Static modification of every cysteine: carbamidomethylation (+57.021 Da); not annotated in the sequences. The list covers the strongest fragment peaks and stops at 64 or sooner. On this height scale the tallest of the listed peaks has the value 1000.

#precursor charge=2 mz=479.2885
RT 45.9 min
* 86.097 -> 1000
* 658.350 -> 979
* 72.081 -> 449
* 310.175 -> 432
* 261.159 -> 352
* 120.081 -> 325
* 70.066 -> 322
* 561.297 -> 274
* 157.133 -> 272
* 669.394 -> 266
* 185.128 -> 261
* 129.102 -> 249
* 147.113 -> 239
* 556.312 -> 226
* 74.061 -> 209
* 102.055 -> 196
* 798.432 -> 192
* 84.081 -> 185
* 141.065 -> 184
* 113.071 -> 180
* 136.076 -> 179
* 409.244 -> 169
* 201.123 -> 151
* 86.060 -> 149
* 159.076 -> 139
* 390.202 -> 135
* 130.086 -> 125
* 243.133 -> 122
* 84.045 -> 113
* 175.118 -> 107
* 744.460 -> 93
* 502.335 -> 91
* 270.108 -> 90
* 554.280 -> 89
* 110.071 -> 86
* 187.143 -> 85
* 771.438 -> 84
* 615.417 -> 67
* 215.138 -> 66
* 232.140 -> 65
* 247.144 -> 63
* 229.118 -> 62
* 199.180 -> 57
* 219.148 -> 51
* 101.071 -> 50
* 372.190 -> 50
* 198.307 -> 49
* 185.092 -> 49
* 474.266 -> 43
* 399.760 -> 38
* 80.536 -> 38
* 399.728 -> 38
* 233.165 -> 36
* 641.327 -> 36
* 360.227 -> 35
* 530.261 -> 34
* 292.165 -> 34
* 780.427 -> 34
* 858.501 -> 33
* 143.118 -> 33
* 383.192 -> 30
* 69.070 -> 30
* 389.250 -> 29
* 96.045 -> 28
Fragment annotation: 175.118 y1 +R; 389.250 y3 +TL; 502.335 y4 +I; 615.417 y5 +L; 744.460 y6 +E; 858.501 y7 +N; 72.081 V immonium; 74.061 T immonium; 84.045 E-H2O immonium; 86.097 L/I immonium; 102.055 E immonium
What it could be:
- VNELITLR 0.99
Calculated mass: 956.5655 Da | Precursor error: -3.2 ppm | Protein match: Adipose-secreted signaling protein (C4QPU9) | Protein's organism: Schistosoma mansoni

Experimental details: The sample material stems from Schistosoma mansoni. Enzyme used for proteolysis: trypsin. MS instrument: Q Exactive HF.